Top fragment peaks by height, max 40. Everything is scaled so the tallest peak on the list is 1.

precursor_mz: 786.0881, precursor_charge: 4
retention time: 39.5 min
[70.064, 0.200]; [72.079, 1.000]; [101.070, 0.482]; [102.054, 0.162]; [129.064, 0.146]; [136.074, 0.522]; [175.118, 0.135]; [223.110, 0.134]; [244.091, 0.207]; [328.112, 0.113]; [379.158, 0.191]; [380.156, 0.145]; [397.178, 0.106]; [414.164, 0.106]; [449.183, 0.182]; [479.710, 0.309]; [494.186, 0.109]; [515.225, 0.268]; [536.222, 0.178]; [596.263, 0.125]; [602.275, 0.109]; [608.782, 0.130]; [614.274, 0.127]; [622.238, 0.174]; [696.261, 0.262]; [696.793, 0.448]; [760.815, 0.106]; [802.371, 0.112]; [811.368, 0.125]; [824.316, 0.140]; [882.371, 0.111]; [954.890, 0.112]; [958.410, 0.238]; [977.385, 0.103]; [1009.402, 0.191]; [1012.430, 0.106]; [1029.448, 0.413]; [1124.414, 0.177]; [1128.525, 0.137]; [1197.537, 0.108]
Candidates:
1) NPDSLSSQEAVSYQDQPK[Carbamyl]DGQQC[Carbamidomethyl]SNC[Carbamidomethyl]R 0.90
Molecular formula: C123H193N41O52S2
Calculated monoisotopic mass: 3140.3160 Da
Error: +2.3 ppm
Matched intensity: 73%
Bond coverage: 14 of 26
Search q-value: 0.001
Protein match: High potential iron-sulfur proteins family profile domain-containing protein (HFX_6278, I3RAZ0)
Residues: 66-92
Protein's organism: Haloferax mediterranei
Precursor neutral mass: 3140.323 Da
Fragment annotation:
immonium V	72.079
immonium Y	136.074
immonium Q	101.070
y11²⁺	696.793
b10	1029.448
y5	696.261
b9	958.410
int QD	244.091
immonium P	70.064
y8	1009.402
y4	536.222
y9	1124.414
immonium E	102.054
y6	824.316
b11	1128.525
y1	175.118
b6	614.274
b8-H2O	811.368
b6-H2O	596.263
y15-H2O²⁺	954.890
y14²⁺	882.371
int SYQD	494.186
b12-H2O	1197.537
b10-NH3	1012.430
y12²⁺	760.815
b4	414.164

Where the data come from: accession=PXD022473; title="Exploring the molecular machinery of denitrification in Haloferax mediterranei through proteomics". Sample species: Haloferax mediterranei ATCC 33500. Conditions of this sample: strain: R-4 (ATCC 33500); material: membrane fraction (detergent micelles); genotype: wild type; treatment: anaerobic with 50 mM nitrate (denitrifying); time: 6 days anaerobic incubation; medium: 20% salt water with 0.5% yeast extract; extract: Triton X-100 solubilised membrane proteins; method: reversed-phase peptide LC, positive ESI QTOF, Auto MS/MS. The proteins underwent trypsin digestion. Precursors were fragmented using CID.